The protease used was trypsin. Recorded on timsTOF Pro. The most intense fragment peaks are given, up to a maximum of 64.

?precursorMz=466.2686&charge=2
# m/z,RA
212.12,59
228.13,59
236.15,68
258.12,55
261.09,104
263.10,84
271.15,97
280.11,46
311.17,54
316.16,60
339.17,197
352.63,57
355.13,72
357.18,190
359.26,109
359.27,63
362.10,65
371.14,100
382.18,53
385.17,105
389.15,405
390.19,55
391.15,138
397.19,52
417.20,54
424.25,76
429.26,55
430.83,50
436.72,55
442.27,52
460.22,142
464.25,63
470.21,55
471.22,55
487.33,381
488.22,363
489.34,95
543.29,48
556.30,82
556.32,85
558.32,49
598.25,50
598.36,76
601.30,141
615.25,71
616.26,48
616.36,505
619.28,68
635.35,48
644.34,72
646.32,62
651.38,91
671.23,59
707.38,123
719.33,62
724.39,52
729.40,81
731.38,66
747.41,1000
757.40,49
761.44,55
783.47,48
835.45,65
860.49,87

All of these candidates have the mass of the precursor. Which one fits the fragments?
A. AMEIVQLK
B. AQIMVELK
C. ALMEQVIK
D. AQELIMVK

C

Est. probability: 0.99
Peak assignments:
339.17 int. EQV-H2O
357.18 int. EQV
359.27 y3
371.14 int. MEQ-H2O
389.15 int. MEQ
487.33 y4
488.22 int. MEQV
598.36 y5-H2O
616.36 y5
729.40 y6-H2O
747.41 y6
860.49 y7